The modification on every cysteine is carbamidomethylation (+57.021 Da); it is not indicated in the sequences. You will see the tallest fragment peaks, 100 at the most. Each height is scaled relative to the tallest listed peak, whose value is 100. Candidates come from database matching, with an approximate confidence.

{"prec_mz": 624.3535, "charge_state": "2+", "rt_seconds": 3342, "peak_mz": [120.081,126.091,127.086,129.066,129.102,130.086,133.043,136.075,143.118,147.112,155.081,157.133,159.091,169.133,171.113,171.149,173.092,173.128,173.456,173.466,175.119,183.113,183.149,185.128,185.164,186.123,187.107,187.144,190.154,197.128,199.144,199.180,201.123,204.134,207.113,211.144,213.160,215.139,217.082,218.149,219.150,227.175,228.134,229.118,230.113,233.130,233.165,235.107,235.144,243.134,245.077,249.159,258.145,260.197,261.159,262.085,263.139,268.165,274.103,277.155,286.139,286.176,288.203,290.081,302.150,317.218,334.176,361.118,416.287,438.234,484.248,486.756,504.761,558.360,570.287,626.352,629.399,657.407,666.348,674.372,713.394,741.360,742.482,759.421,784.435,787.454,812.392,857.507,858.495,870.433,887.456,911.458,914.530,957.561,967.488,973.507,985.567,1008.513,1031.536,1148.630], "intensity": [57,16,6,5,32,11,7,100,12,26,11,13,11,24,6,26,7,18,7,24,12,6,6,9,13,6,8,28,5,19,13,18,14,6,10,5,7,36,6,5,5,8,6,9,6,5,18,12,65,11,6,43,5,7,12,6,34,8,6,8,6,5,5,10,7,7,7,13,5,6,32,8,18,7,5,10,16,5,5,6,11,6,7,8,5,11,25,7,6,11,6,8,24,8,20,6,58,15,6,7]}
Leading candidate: VYAGDIAAAVGLK
Estimated confidence: 99%
Modifications: none
Formula: C57H94N14O17
Theoretical neutral mass: 1246.6921 Da
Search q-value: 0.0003
Observed mass: 1246.692 Da
Residues whose order the peaks leave open: none
Ions assigned:
m/z 129.102: y1-H2O
m/z 130.086: y1-NH3
m/z 136.075: immonium Y
m/z 147.112: y1
m/z 228.134: int. AVG
m/z 235.144: a2
m/z 260.197: y2
m/z 263.139: b2
m/z 286.139: int. GDI
m/z 317.218: y3
m/z 334.176: b3
m/z 416.287: y4
m/z 558.360: y6
m/z 629.399: y7
m/z 742.482: y8
m/z 857.507: y9
m/z 914.530: y10
m/z 985.567: y11
m/z 1148.630: y12

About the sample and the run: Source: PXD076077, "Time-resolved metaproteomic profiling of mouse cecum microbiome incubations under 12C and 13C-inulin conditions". Cecal microbial cells incubated anaerobically at 37 °C in 10-fold diluted Gifu medium with 4 g/l inulin or U-13C-inulin; proteins trypsin-digested; label-free DDA LC-MS/MS on Orbitrap Fusion. Proteins were digested with trypsin. Instrument: Orbitrap Fusion (fragmentation by HCD).